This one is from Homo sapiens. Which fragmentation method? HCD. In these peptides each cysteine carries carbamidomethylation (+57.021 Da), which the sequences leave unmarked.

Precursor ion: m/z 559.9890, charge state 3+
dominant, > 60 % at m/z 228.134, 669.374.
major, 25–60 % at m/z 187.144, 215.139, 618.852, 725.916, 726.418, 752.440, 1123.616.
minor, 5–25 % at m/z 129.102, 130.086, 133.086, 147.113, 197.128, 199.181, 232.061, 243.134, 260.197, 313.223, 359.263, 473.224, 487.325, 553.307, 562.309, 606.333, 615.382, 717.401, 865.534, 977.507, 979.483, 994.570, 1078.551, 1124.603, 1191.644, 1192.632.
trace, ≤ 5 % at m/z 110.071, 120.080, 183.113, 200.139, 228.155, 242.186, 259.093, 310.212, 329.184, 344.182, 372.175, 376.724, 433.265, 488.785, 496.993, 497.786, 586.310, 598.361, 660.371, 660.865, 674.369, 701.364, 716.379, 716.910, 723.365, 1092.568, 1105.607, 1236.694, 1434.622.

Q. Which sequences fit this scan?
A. GGLITLEELHQQVLK (almost certain)

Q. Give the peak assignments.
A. [(147.113, "y1"), (260.197, "y2"), (359.263, "y3"), (487.325, "y4"), (615.382, "y5"), (752.440, "y6"), (376.724, "y6²⁺"), (865.534, "y7"), (433.265, "y7²⁺"), (994.570, "y8"), (497.786, "y8²⁺"), (1123.616, "y9"), (562.309, "y9²⁺"), (1236.694, "y10"), (618.852, "y10²⁺"), (669.374, "y11²⁺"), (725.916, "y12²⁺"), (228.134, "b3"), (1191.644, "b11"), (129.102, "y1-H2O"), (130.086, "y1-NH3"), (242.186, "y2-H2O"), (598.361, "y5-NH3"), (488.785, "y8-H2O²⁺"), (1105.607, "y9-H2O"), (553.307, "y9-H2O²⁺"), (660.371, "y11-H2O²⁺"), (660.865, "y11-NH3²⁺"), (716.910, "y12-H2O²⁺"), (717.401, "y12-NH3²⁺"), (701.364, "b13-NH3²⁺"), (200.139, "a3"), (187.144, "int IT-CO"), (197.128, "int IT-H2O"), (215.139, "int IT"), (243.134, "int LE"), (259.093, "int EE"), (344.182, "int TLE"), (372.175, "int LEE"), (473.224, "int TLEE"), (110.071, "imm(H)"), (726.418, "y12²⁺ 13C")]

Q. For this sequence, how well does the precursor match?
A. The calculated value is m/z 559.9893, and the resulting error is -0.6 ppm.

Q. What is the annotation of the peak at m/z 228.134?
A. The peak at m/z 228.134 is assigned to b3, which represents the first 3 residues (GGL), charge 1+.

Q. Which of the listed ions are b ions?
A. b3 and b11.

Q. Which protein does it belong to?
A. Vacuolar-sorting protein SNF8 (SNF8, Q96H20), residues 116 to 130.